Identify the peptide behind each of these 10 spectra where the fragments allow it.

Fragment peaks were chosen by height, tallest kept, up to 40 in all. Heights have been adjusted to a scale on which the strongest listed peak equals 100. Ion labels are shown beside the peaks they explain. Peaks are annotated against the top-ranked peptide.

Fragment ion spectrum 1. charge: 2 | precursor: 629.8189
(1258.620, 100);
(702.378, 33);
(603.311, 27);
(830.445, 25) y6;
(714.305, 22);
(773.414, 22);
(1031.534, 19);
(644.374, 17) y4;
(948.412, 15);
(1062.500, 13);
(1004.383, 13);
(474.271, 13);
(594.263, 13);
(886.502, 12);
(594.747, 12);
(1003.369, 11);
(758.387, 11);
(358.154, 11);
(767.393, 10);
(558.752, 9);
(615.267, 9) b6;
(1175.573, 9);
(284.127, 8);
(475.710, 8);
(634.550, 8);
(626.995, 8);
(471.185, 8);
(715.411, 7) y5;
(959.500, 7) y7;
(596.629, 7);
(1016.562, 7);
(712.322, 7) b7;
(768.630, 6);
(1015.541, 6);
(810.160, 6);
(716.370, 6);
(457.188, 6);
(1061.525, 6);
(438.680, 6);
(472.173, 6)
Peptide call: DLAEDAPWK(+86.04)K
Probability: 35%
Lower-ranked matches: none of these [65%]
Precursor neutral mass: 1257.623 Da

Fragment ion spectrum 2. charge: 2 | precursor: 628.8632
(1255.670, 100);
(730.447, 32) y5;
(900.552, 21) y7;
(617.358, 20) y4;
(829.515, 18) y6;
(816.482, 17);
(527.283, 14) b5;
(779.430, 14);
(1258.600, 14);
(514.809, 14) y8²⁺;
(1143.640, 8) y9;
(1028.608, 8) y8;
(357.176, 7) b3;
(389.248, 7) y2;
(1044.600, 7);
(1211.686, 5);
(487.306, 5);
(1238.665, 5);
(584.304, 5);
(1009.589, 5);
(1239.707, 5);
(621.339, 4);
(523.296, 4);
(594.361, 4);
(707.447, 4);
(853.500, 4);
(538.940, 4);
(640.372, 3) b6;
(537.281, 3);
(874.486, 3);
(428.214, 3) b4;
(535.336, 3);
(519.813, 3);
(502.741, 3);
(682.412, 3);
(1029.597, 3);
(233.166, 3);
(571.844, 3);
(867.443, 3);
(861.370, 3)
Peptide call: LDQAVLDLK(+86.04)R
Probability: 90%
Calculated mass: 1255.7136 Da
Share of listed intensity explained: 39%
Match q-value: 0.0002
Precursor neutral mass: 1255.712 Da

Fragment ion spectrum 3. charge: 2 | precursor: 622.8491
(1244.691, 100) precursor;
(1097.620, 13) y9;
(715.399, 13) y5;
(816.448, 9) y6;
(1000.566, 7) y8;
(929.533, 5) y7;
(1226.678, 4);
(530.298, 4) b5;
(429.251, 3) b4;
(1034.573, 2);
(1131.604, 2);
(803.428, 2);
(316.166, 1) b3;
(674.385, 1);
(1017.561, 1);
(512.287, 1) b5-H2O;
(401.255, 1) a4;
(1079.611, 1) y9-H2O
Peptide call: FPALTPEQK(+86.04)K
Probability: 85%
Lower-ranked matches: none of these [15%]
Calculated mass: 1243.6812 Da
Share of listed intensity explained: 93%
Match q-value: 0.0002
Precursor neutral mass: 1243.684 Da

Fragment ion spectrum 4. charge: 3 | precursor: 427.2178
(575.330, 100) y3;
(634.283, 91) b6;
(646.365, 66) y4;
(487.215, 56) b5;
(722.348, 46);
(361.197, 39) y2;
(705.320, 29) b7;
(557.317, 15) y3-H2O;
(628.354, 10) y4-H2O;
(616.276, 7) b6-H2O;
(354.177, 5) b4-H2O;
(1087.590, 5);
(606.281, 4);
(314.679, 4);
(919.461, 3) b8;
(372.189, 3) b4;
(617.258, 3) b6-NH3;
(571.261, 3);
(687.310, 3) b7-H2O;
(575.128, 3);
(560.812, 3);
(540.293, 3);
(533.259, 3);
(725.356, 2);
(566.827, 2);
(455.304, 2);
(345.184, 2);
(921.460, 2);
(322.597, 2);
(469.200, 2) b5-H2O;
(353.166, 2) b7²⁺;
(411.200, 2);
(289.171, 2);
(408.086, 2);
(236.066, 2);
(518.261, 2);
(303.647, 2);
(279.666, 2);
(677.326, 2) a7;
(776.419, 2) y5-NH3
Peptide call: KDGADFAK(+86.04)WR
Probability: 90%
Calculated mass: 1278.6357 Da
Share of listed intensity explained: 81%
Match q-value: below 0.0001
Precursor neutral mass: 1278.632 Da

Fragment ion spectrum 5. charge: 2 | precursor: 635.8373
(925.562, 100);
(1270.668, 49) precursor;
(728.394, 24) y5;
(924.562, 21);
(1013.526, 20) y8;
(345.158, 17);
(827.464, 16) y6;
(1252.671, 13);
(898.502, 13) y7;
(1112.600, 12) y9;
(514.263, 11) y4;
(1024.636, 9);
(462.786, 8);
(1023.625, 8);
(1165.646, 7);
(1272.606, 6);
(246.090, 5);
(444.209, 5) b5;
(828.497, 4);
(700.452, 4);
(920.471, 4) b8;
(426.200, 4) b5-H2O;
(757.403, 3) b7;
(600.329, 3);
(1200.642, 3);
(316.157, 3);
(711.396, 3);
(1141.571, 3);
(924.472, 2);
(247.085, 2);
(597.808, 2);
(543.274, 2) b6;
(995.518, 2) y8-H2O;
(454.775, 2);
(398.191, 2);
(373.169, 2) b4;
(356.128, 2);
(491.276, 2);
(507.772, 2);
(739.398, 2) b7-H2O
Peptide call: ASVDAVK(+86.04)YFGK
Probability: 90%
Calculated mass: 1269.6605 Da
Share of listed intensity explained: 42%
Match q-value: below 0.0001
Precursor neutral mass: 1269.660 Da

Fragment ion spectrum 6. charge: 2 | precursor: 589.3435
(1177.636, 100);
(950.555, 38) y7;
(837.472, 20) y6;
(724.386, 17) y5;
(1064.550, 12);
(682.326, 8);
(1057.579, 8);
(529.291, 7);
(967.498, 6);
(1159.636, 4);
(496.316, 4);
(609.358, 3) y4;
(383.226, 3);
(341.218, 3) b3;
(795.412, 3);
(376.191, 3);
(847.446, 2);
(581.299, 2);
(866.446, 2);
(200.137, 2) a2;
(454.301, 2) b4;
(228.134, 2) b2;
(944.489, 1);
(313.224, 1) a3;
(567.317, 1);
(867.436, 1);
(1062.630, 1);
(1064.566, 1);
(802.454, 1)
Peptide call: NILIDFTK(+86.04)K
Probability: 75%
Lower-ranked matches: NILIDFTKK(+86.04) [15%]
Precursor neutral mass: 1176.672 Da

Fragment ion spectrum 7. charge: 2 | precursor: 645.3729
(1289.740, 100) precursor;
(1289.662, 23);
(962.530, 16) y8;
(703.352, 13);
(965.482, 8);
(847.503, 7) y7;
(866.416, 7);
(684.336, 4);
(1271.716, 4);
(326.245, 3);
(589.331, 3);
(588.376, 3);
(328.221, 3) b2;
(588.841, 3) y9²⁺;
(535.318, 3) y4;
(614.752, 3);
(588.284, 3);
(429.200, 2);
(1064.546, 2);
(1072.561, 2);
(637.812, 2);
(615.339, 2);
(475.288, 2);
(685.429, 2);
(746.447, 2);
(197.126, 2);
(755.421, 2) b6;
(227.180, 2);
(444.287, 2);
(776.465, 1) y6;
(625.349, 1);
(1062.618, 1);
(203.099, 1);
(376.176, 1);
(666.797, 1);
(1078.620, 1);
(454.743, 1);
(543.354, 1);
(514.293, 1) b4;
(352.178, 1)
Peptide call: LK(+86.04)DAQLFIQK
Probability: 40%
Lower-ranked matches: none of these [60%]
Precursor neutral mass: 1288.731 Da

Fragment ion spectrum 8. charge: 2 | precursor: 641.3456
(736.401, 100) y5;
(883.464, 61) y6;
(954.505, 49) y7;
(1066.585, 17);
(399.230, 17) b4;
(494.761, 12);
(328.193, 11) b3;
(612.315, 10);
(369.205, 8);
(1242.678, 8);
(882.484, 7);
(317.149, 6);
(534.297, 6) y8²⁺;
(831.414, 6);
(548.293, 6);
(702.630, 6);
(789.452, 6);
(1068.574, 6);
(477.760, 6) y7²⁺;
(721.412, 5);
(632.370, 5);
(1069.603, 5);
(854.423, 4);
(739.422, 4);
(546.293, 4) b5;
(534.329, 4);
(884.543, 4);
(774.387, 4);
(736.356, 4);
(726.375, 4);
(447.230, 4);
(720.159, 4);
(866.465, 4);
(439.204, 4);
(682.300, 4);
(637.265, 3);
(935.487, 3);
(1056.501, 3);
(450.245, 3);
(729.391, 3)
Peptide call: DVIAFPK(+86.04)SYR
Probability: 30%
Lower-ranked matches: none of these [70%]
Precursor neutral mass: 1280.677 Da

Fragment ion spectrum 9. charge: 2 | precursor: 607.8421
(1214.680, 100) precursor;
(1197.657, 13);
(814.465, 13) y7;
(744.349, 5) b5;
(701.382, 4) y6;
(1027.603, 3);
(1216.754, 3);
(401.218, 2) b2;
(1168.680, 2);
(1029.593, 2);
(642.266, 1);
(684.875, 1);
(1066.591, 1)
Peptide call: WK(+86.04)IDDKPVK
Probability: 35%
Lower-ranked matches: none of these [65%]
Precursor neutral mass: 1213.670 Da

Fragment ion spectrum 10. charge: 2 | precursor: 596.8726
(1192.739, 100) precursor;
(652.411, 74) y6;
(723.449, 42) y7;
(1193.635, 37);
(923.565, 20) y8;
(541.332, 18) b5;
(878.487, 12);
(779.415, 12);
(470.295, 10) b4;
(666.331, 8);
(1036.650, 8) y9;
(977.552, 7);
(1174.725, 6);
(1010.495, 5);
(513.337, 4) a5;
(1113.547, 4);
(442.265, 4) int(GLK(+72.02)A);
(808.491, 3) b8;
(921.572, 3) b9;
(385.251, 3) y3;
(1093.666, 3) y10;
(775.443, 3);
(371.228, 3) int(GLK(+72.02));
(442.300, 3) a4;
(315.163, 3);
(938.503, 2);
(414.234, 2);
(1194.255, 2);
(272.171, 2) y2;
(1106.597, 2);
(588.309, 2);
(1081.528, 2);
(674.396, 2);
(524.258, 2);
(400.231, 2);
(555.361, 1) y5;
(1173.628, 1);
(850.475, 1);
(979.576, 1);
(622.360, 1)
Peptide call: VGLK(+72.02)APGIIPR
Probability: 90%
Calculated mass: 1191.7339 Da
Share of listed intensity explained: 72%
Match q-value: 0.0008
Precursor neutral mass: 1191.731 Da

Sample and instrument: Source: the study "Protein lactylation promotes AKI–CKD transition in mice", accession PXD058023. The sample analysed here came from Mus musculus. Proteolysis was carried out with trypsin. Spectra were acquired on timsTOF Pro. Processing: isotope clusters collapsed and converted to charge 1; other peaks left as measured.